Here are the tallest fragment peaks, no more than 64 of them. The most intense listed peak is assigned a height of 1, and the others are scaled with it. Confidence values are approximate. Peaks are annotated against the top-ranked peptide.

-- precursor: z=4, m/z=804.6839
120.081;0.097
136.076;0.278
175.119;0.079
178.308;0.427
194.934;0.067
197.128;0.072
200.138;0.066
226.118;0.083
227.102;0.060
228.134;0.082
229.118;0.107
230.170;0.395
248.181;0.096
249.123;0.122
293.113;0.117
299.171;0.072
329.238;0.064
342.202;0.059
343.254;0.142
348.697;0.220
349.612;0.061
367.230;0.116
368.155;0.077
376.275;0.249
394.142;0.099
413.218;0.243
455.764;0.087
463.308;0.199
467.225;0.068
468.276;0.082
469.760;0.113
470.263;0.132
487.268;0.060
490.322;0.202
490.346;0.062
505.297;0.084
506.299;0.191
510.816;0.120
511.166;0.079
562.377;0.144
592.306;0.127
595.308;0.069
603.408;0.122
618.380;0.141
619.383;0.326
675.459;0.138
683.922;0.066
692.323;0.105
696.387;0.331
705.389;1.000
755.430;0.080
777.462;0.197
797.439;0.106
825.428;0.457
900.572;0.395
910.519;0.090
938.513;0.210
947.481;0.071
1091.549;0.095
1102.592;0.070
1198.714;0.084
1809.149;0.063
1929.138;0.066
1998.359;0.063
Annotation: 825.428 -> b5, 230.170 -> tag ion, 900.572 -> y6, 696.387 -> b4, 136.076 -> imm Y, 376.275 -> y1, 413.218 -> b5^2+, 348.697 -> b4^2+, 938.513 -> b6, 463.308 -> y2, 562.377 -> y3, 675.459 -> y4, 470.263 -> b6^2+ isotope, 367.230 -> b1, 469.760 -> b6^2+, 797.439 -> a5, 394.142 -> internal-FMD, 120.081 -> imm F, 910.519 -> a6, 468.276 -> b2, 368.155 -> internal-TEH, 947.481 -> b22^3+, 467.225 -> internal-VTEH, 342.202 -> internal-DLL
Sequence: [TMT6plex]-HTLDEIYEFMDLLVTEHPQLVSK[TMT6plex]
Estimated confidence: probable
Molecular formula: C141[13C]8H233N31[15N]2O43S; Calculated mass: 3214.6990 Da; Backbone bonds with an ion: 10 of 22; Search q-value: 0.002; Source protein: Carboxypeptidase A1 (Cpa1, Q7TPZ8); Organism: Mus musculus; Observed mass: 3214.706 Da; Specificity: one end was not made by the enzyme

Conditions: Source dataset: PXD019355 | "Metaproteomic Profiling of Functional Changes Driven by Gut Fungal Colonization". Source species: Mus musculus. Recorded for this sample: material: jejunal tissue. Proteolysis: trypsin. The peptide ions were fragmented by HCD; the mass spectrometer was Orbitrap Fusion Lumos.